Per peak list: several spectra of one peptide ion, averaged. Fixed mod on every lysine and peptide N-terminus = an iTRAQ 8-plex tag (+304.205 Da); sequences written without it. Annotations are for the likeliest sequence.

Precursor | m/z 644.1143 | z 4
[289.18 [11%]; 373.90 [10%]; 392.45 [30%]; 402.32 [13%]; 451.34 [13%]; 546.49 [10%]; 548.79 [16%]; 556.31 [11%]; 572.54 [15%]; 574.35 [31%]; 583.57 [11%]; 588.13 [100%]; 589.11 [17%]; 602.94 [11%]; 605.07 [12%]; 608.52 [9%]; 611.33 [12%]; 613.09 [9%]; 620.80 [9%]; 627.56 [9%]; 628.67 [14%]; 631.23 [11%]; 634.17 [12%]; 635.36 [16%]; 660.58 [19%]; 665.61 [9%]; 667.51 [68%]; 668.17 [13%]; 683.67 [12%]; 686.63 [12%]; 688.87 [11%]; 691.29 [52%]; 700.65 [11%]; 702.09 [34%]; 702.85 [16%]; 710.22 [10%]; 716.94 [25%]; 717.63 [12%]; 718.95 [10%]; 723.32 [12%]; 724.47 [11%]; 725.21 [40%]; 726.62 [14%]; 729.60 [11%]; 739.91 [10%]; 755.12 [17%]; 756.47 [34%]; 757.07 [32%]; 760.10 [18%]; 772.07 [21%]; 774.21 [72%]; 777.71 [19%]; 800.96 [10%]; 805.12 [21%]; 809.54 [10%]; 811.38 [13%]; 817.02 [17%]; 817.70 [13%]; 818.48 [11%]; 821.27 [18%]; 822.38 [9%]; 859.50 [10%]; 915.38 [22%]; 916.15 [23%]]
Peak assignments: 289.18 is y2, 402.32 is y3, 574.35 is y5, 859.50 is y8, 546.49 is b7^2+, 602.94 is b8^2+, 660.58 is b9^2+, 716.94 is b10^2+, 774.21 is b11^2+
ID: HLQLPTPIDINPADVAATLNR (confidence 99%)
Formula: C107[13C]7H189N32[15N]O34
Intensity explained: 17%
Order not fixed by the main ion series: H1-P7, P12-A13, D14-A16, A17-T18, N20-R21

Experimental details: The analysed material came from Arabidopsis thaliana. The fragments were produced by CID. Fragments were measured at unit resolution, so match them within 0.5 m/z.